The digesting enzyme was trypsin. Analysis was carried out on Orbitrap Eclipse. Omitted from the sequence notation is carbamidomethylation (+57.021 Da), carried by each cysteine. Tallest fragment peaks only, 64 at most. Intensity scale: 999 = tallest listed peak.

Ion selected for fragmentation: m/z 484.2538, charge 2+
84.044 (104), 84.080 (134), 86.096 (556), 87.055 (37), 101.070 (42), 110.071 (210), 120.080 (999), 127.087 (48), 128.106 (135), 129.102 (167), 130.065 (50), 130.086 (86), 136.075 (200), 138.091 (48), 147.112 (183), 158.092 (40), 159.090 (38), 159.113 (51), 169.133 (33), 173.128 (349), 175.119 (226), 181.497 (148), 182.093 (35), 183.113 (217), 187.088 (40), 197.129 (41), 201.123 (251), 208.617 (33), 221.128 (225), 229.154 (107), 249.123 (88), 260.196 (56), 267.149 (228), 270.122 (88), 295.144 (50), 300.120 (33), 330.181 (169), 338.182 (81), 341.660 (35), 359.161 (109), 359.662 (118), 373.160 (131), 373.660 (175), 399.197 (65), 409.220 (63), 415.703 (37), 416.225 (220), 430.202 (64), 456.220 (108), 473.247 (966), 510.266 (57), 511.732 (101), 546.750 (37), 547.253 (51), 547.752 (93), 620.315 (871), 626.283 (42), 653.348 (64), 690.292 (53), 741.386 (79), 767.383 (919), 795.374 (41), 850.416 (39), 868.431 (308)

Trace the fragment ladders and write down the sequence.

Precursor m/z 484.2538 at 2+ works out to 966.493 Da neutral mass.

y fragments, read from the C-terminus, starting with one water and one proton (19.018):
y1 175.119: +156.101 = R
y(n) 416.225: +241.106 = a gap of unknown composition
y(n) 473.247: +57.022 = G
y(n) 620.315: +147.068 = F
y(n) 767.383: +147.068 = F
y(n) 868.431: +101.048 = T
Last y ion to whole peptide (MH+): 99.07 = V

These steps get as far as VTFFG(241.106 Da)R, leaving the gaps open.

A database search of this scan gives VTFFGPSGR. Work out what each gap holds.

PSG weighs 241.106, for the gap of 241.106.
Calculated mass 966.492 Da; observed 966.493 Da.

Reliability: firm, 99%
Interpreted peaks: 120.080 [Imm-F]; 158.092 [y1-17]; 173.128 [a2]; 175.119 [y1]; 183.113 [b2-18]; 201.123 [b2]; 208.617 [y4^2]; 221.128 [internal-TF-28]; 249.123 [internal-TF]; 267.149 [internal-FF-28]; 295.144 [internal-FF]; 330.181 [b3-18]; 399.197 [y4-17]; 416.225 [y4]; 456.220 [y5-17]; 473.247 [y5]; 620.315 [y6]; 767.383 [y7]; 850.416 [y8-18]; 868.431 [y8]